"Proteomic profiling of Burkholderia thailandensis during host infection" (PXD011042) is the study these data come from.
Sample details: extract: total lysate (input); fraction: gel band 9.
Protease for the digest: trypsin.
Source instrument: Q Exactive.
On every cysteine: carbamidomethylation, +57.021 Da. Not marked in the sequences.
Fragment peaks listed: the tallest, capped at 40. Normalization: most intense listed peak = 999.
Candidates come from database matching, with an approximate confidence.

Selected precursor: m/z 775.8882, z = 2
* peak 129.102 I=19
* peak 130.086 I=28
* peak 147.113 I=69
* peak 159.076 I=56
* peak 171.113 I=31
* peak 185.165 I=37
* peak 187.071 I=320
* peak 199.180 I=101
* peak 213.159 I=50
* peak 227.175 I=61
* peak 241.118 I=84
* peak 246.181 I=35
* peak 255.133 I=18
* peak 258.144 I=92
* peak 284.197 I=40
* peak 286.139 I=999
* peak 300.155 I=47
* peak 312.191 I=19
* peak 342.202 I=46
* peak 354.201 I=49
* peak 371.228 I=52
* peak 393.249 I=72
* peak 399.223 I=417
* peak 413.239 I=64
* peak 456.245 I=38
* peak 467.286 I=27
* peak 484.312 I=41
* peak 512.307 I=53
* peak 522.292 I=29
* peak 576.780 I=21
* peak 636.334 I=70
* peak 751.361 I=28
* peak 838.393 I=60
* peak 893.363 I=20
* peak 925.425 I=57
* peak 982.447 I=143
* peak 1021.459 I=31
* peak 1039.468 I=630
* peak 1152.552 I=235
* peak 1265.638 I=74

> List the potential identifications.
DAVLLGGSSDNEFVK
Confidence: firm, 99%
Could also be: none in contention

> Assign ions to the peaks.
129.10: y1-H2O; 130.09: y1-NH3; 147.11: y1; 159.08: a2; 171.11: int AV; 185.17: int VL-CO; 187.07: b2; 199.18: int LL-CO; 213.16: int VL; 227.18: int LL; 246.18: y2; 258.14: a3; 284.20: int AVL; 286.14: b3; 371.23: a4; 393.25: y3; 399.22: b4; 484.31: a5; 512.31: b5; 522.29: y4; 576.78: y11 2+; 636.33: y5; 751.36: y6; 838.39: y7; 925.43: y8; 982.45: y9; 1021.46: y10-H2O; 1039.47: y10; 1152.55: y11; 1265.64: y12

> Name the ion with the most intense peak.
It is b3 at m/z 286.139: the first 3 residues (DAV), charge 1+.

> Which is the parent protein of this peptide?
Alkyl hydroperoxide reductase C (BTH_I2092, Q2SWT3, Burkholderia thailandensis), residues 75 to 89.